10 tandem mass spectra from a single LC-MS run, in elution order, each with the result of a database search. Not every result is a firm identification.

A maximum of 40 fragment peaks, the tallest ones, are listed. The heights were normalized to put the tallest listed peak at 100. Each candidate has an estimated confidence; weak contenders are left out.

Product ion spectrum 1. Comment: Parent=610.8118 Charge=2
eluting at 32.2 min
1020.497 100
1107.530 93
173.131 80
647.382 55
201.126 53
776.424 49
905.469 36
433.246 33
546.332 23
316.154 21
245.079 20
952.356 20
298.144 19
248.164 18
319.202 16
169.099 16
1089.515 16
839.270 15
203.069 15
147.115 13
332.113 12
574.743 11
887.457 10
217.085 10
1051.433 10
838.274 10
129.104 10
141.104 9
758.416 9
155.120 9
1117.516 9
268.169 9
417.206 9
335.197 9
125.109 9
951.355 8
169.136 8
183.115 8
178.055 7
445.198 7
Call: LSDEETLNATK
Confidence in the match: 99%
Modifications: none | Explained intensity: 82% | Bond coverage: 10 of 10 | Protein: Hydrolase (KII88_04480, A0AB35FYV2) | Residues: 146-156
Fragment matches: 129.104 = y1-H2O; 147.115 = y1; 173.131 = a2; 183.115 = b2-H2O; 201.126 = b2; 203.069 = int SD; 217.085 = int DE-CO; 245.079 = int DE; 248.164 = y2; 298.144 = b3-H2O; 316.154 = b3; 319.202 = y3; 332.113 = int SDE; 417.206 = a4; 433.246 = y4; 445.198 = b4; 546.332 = y5; 647.382 = y6; 758.416 = y7-H2O; 776.424 = y7; 887.457 = y8-H2O; 905.469 = y8; 1020.497 = y9; 1089.515 = y10-H2O; 1107.530 = y10

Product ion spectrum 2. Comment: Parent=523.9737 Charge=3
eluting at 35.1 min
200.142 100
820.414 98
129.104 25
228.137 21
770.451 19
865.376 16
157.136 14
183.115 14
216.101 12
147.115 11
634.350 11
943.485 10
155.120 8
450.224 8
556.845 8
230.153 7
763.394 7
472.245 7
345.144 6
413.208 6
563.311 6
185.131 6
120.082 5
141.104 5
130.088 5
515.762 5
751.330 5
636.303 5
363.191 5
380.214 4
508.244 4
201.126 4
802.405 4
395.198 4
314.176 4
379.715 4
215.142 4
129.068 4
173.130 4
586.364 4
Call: TNEIITKPSPTLQK
Confidence in the match: 90%
Modifications: none | Explained intensity: 18% | Bond coverage: 6 of 13 | Protein: LTA synthase family protein (KII88_00095, A0AB35FVM8) | Residues: 615-628
Fragment matches: 129.104 = y1-H2O; 130.088 = y1-NH3; 147.115 = y1; 216.101 = b2; 345.144 = b3; 556.845 = y10++; 586.364 = y5; 770.451 = y7
Likely also present: NIGEALSSEK [z=2] - 228.137 = b2; 363.191 = y3; 450.224 = y4; 563.311 = y5; 634.350 = y6; 763.394 = y7; 820.414 = y8

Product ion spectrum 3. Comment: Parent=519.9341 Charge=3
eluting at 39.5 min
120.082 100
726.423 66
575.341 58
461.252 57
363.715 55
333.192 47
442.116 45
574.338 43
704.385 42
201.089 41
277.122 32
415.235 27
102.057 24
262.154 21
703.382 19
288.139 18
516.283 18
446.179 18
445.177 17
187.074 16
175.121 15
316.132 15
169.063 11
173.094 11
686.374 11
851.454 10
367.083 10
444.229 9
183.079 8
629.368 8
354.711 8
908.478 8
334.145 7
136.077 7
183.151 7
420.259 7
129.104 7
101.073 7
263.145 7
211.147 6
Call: TSQVAITADWSNHK
Confidence in the match: 60%
Fragment matches: no assignments

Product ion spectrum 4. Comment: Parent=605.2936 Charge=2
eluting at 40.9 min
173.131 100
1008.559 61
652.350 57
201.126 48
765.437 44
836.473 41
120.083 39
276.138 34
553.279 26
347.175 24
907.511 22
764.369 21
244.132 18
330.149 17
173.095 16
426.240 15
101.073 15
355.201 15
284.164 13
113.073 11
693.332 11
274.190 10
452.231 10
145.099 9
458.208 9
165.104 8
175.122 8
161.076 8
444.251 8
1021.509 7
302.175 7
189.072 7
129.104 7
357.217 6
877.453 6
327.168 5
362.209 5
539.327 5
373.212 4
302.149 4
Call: GMGSIAAMEAGSK
Confidence in the match: 90%
Modifications: none | Explained intensity: 9% | Bond coverage: 5 of 12
Fragment matches: 129.104 = y1-H2O; 161.076 = a2; 189.072 = b2; 362.209 = y4; 693.332 = y7; 764.369 = y8; 877.453 = y9; 1021.509 = y11
Likely also present: TVTAAIVTYNR [z=2] - 175.122 = y1; 201.126 = b2; 302.175 = b3; 373.212 = b4; 444.251 = b5; 452.231 = y3; 553.279 = y4; 652.350 = y5; 765.437 = y6; 836.473 = y7; 907.511 = y8; 1008.559 = y9

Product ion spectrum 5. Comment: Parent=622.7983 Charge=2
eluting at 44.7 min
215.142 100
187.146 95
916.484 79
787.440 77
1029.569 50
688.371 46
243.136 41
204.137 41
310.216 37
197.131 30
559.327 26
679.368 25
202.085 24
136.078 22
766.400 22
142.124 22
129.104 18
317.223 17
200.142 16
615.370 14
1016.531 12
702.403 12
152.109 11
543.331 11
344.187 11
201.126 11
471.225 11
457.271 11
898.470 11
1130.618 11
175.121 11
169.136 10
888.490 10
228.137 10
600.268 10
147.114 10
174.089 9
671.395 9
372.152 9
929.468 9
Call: NSNYSPLM(+15.99)FR
Confidence in the match: 90%
Modifications: oxidation on M8 | Explained intensity: 15% | Bond coverage: 5 of 9 | Protein: Peptide ABC transporter substrate-binding protein (KIJ07_01285, A0ABS7V110) | Residues: 505-514
Fragment matches: 136.078 = immonium Y; 174.089 = a2; 175.121 = y1; 202.085 = b2; 615.370 = y5-CH4SO; 679.368 = y5; 702.403 = y6-CH4SO; 766.400 = y6; 929.468 = y7
Likely also present: LTIEVENQIGK [z=2] - 147.114 = y1; 204.137 = y2; 215.142 = b2; 317.223 = y3; 457.271 = b4; 559.327 = y5; 688.371 = y6; 787.440 = y7; 916.484 = y8; 1029.569 = y9; 1130.618 = y10

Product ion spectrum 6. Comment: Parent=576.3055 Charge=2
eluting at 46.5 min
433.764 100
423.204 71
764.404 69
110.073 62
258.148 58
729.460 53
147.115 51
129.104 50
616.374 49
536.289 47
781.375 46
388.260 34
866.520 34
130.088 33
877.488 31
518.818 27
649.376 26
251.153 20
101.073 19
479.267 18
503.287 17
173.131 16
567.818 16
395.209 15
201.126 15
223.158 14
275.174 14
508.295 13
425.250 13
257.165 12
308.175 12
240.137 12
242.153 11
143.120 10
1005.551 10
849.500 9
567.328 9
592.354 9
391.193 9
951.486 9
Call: SLGLPYGSAMR
Confidence in the match: 90%
Modifications: none | Explained intensity: 14% | Bond coverage: 3 of 10
Fragment matches: 173.131 = a2; 201.126 = b2; 240.137 = b3-H2O; 258.148 = b3; 391.193 = y7++; 781.375 = y7; 951.486 = y9

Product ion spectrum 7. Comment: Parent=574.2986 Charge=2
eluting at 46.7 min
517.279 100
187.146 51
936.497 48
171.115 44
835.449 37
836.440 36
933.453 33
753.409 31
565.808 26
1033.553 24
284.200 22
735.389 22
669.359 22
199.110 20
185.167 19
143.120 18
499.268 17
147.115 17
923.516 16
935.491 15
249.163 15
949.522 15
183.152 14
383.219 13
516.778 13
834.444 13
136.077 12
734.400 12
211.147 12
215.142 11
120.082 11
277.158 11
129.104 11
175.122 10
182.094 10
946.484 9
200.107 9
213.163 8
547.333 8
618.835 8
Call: TISDEWLAGR
Confidence in the match: 60%
Fragment matches: 175.122 = y1; 187.146 = a2; 215.142 = b2; 933.453 = y8

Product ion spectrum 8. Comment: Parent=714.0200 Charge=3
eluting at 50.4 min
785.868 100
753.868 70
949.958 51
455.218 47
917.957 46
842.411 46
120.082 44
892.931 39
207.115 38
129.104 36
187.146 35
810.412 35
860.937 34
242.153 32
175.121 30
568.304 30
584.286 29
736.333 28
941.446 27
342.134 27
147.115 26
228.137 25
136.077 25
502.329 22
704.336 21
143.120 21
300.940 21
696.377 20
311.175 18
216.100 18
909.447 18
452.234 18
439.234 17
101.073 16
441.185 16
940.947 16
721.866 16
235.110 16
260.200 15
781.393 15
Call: AGINTIVELTDRTEADM(+15.99)M(+15.99)K
Confidence in the match: 90%
Modifications: oxidation on M17 and oxidation on M18 | Explained intensity: 55% | Bond coverage: 7 of 18 | Protein: DNA-directed RNA polymerase subunit alpha (rpoA, A0AB35G077) | Residues: 269-287
Fragment matches: 101.073 = a2; 129.104 = y1-H2O; 147.115 = y1; 242.153 = b3; 439.234 = b5-H2O; 441.185 = y3; 704.336 = y12-CH4SO++; 736.333 = y12++; 753.868 = y13-CH4SO++; 785.868 = y13++; 810.412 = y14-CH4SO++; 842.411 = y14++; 860.937 = y15-CH4SO++; 892.931 = y15++; 917.957 = y16-CH4SO++; 940.947 = y16-H2O++; 941.446 = y16-NH3++; 949.958 = y16++

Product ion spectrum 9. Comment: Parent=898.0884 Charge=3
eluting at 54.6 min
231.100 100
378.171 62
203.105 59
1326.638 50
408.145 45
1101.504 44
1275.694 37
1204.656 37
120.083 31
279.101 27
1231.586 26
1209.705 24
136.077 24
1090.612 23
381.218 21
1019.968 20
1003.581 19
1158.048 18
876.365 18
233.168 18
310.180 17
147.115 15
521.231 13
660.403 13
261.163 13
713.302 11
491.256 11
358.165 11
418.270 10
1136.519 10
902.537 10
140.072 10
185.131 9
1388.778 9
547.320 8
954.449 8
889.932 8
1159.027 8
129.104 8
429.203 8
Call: TEFLYMESDHLPTEDEQFVAYK
Confidence in the match: 90%
Modifications: none | Explained intensity: 61% | Bond coverage: 10 of 21
Fragment matches: 120.083 = immonium F; 129.104 = y1-H2O; 136.077 = immonium Y; 147.115 = y1; 203.105 = a2; 231.100 = b2; 233.168 = int FL-CO; 261.163 = int FL; 310.180 = y2; 378.171 = b3; 381.218 = y3; 491.256 = b4; 889.932 = y15++; 954.449 = y16++; 1019.968 = y17++; 1101.504 = y18++; 1158.048 = y19++; 1231.586 = y20++; 1326.638 = y11
Likely also present: YDELANSTEILETGIK [z=2] - 279.101 = b2; 408.145 = b3; 418.270 = y4; 521.231 = b4; 547.320 = y5; 660.403 = y6; 1003.581 = y9; 1090.612 = y10; 1136.519 = b10; 1204.656 = y11; 1275.694 = y12; 1388.778 = y13

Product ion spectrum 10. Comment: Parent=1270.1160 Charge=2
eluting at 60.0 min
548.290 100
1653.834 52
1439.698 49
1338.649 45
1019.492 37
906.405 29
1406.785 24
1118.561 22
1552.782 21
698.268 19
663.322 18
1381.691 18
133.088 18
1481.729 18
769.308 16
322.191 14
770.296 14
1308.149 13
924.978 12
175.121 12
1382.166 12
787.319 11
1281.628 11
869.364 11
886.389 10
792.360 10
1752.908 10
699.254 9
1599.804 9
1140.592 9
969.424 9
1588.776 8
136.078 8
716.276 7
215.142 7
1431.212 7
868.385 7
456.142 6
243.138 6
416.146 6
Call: ELEDNDAVTLTGYVLNEDPEFR
Confidence in the match: 99%
Modifications: none | Explained intensity: 79% | Bond coverage: 16 of 21
Fragment matches: 136.078 = immonium Y; 175.121 = y1; 215.142 = a2; 243.138 = b2; 322.191 = y2; 416.146 = int DNDA; 548.290 = y4; 663.322 = y5; 698.268 = b6-H2O; 699.254 = b6-NH3; 716.276 = b6; 769.308 = b7-H2O; 770.296 = b7-NH3; 787.319 = b7; 792.360 = y6; 868.385 = b8-H2O; 869.364 = b8-NH3; 886.389 = b8; 906.405 = y7; 969.424 = b9-H2O; 1019.492 = y8; 1118.561 = y9; 1281.628 = y10; 1338.649 = y11; 1439.698 = y12; 1552.782 = y13; 1653.834 = y14; 1752.908 = y15

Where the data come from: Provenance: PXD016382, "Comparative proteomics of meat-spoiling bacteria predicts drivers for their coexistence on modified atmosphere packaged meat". Sample details: material: bacterial cells; medium: meat simulation medium; time: exponential growth phase. Protease for the digest: trypsin. Acquisition: HCD on Q Exactive HF-X.